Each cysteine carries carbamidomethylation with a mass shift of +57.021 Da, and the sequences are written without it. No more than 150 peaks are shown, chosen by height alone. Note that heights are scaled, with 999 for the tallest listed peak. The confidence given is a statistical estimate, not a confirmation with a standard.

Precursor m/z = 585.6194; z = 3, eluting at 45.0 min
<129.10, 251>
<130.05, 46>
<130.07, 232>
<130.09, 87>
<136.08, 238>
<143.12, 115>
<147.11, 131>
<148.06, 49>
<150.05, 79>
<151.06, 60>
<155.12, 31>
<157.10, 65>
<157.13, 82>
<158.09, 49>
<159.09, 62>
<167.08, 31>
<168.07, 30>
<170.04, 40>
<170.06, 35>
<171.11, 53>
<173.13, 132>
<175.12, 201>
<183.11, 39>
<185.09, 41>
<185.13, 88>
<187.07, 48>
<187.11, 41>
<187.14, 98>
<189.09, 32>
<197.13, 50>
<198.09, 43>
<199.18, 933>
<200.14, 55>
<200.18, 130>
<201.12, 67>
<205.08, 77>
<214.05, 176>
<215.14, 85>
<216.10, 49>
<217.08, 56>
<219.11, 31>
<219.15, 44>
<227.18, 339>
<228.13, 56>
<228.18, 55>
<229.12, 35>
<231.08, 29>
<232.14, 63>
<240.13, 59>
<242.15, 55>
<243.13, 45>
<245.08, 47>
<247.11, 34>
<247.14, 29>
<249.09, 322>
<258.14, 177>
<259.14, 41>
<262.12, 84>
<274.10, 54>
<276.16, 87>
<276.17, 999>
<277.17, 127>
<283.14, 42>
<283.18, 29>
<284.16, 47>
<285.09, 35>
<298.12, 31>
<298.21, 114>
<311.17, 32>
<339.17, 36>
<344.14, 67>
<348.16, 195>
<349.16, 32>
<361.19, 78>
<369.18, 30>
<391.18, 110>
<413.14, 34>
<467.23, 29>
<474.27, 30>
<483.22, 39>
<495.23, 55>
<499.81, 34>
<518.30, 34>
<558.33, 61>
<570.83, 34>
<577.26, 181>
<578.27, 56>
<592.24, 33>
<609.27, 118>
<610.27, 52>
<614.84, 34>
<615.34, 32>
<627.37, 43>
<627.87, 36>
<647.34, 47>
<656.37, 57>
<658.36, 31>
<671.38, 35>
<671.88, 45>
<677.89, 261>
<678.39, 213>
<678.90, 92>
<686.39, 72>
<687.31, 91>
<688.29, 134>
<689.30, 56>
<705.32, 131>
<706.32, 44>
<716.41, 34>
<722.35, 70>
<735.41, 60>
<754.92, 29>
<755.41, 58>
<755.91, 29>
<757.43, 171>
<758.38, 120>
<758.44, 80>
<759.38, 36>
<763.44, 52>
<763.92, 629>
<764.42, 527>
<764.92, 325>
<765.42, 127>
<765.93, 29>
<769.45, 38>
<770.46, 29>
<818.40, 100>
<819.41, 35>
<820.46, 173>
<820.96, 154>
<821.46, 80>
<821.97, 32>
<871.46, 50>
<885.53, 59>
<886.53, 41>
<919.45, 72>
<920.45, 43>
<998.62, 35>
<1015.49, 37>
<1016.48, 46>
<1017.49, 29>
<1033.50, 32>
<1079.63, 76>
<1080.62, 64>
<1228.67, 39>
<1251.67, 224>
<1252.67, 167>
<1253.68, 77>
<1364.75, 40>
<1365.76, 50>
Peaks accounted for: 147.11 y1, 276.16 y2, 391.18 y3, 577.26 y4, 705.32 y5, 818.40 y6, 919.45 y7, 1033.50 y8, 249.09 b2, 348.16 b3, 495.23 b4, 609.27 b5, 722.35 b6, 129.10 y1-H2O, 130.09 y1-NH3, 258.14 y2-H2O, 687.31 y5-H2O, 688.29 y5-NH3, 1015.49 y8-H2O, 185.09 b2-CH4SO, 231.08 b2-H2O, 284.16 b3-CH4SO, 592.24 b5-NH3, 658.36 b6-CH4SO, 467.23 a4, 361.19 int VFN, 474.27 int VFNI, 159.09 imm(W), 349.16 b3 13C, 578.27 y4 13C, 610.27 b5 13C, 689.30 y5-NH3 13C, 706.32 y5 13C, 819.41 y6 13C, 920.45 y7 13C
Possible identities:
* TM(ox)VFNINTLQWDEK (prob. 0.99)
Modifications: oxidation on M2; Calculated mass: 1753.8345 Da; Explained intensity: 21%; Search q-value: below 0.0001; From protein: Glycerol kinase (glpK, B6ER09); Observed mass: 1753.836 Da; Order not fixed by the main ion series: T1-M2
Further peaks fit a co-eluting peptide: LLALIDDLKAQGVNIR (3+, m/z 584.68): 175.12 y1, 227.18 b2, 298.21 b3, 558.33 y5, 686.39 y6, 757.43 y7, 885.53 y8, 1228.67 y11

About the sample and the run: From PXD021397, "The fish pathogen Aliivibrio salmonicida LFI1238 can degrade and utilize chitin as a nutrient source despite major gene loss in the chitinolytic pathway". The material is from Aliivibrio salmonicida LFI1238. Sample conditions: strain: LFI1238; medium: minimal medium with 1% beta-chitin as sole carbon source; time: mid-exponential phase. Digest: trypsin. Recorded with HCD fragmentation (instrument: Q Exactive).